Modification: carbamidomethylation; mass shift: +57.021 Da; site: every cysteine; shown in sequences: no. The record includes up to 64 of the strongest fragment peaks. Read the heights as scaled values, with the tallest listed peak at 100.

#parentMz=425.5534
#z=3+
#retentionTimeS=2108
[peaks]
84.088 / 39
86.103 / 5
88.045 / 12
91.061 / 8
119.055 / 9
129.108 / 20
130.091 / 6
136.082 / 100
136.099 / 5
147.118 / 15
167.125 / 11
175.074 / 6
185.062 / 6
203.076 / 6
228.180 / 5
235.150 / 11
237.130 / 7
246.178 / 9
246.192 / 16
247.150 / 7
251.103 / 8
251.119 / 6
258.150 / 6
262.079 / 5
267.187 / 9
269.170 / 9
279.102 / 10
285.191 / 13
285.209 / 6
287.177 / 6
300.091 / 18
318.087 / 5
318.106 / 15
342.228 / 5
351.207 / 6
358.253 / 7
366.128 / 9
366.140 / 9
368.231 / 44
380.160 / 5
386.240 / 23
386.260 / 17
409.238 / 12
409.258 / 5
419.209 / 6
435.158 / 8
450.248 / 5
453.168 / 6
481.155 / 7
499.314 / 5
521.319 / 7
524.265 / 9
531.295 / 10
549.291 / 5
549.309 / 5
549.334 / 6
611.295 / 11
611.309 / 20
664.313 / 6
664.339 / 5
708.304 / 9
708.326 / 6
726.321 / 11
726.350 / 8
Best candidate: KGVTYDSDYVK (confident, 99%)
Mods: none | Chemical formula: C57H87N13O20 | Calculated monoisotopic mass: 1273.6190 Da | Mass error: +15.1 ppm | Share of listed intensity explained: 26% | Backbone bonds with an ion: 7 of 10 | Neutral mass: 1273.638 Da | Order not fixed by the main ion series: K1-V3, V10-K11
Matched peaks: 368.231 (b4-18); 386.240 (b4); 611.309 (y5); 285.191 (b3); 409.238 (y3); 726.321 (y6); 531.295 (b5-18); 524.265 (y4); 246.178 (y2); 366.128 (int(YDS)); 481.155 (int(YDSD)); 708.326 (y6-18); 549.309 (b5); 664.339 (b6)

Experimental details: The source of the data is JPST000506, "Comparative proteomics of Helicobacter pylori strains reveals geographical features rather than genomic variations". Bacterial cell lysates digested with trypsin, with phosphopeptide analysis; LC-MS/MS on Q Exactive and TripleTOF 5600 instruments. Sample conditions: organism: Helicobacter pylori. The digestion used trypsin.